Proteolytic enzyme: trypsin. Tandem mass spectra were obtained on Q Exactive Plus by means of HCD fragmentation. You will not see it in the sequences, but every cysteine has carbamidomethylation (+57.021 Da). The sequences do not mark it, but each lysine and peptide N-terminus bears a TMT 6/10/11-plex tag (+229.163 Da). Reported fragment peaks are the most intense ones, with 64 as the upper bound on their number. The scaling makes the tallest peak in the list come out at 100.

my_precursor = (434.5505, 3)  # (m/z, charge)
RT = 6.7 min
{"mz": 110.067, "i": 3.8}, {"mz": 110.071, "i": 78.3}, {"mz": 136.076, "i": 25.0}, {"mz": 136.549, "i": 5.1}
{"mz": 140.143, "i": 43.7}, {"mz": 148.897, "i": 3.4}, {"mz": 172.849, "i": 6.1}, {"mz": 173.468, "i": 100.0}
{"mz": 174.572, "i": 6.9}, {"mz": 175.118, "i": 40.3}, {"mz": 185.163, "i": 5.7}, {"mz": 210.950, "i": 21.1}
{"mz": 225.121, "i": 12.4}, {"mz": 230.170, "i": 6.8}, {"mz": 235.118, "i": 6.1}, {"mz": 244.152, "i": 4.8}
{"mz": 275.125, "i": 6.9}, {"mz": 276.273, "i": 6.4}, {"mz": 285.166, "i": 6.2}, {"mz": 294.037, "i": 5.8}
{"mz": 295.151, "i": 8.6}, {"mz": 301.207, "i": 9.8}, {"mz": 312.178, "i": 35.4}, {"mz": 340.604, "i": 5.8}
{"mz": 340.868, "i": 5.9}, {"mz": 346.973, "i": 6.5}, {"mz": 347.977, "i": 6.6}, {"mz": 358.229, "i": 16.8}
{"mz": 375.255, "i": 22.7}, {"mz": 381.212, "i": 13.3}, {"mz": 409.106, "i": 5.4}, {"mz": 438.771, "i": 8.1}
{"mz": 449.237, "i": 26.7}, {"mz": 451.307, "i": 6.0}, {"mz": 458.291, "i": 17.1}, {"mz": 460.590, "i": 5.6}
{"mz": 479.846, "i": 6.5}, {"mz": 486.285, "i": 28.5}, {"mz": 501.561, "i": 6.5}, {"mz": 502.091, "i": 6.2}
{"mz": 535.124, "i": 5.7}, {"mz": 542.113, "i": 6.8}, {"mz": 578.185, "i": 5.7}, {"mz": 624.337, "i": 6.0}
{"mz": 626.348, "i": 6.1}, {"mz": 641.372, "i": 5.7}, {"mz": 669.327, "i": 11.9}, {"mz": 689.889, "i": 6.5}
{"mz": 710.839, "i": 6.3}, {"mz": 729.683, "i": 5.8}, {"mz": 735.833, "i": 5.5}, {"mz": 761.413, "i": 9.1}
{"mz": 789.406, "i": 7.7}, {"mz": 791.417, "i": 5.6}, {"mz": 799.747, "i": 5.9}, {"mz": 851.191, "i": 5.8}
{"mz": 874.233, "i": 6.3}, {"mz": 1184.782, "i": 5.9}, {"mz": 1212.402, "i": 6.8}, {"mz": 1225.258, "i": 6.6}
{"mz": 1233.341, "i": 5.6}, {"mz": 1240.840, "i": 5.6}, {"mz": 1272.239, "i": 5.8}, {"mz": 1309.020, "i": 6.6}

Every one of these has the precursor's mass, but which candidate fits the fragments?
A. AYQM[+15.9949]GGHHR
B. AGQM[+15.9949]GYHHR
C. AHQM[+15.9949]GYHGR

Final answer: B, AGQM[+15.9949]GYHHR. How many b and y ions does each candidate match? 5 for A, 8 for B and 3 for C.

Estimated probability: 0.99
Peak labels:
y1: 175.118
y2: 312.178
y3: 449.237
y3(2+): 225.121
y5: 669.327
b1: 301.207
b2: 358.229
b3: 486.285
y2-NH3: 295.151
b5-CH4SO: 626.348
b6-CH4SO: 789.406
a3: 458.291
H immonium: 110.071
Y immonium: 136.076
intact tag: 230.170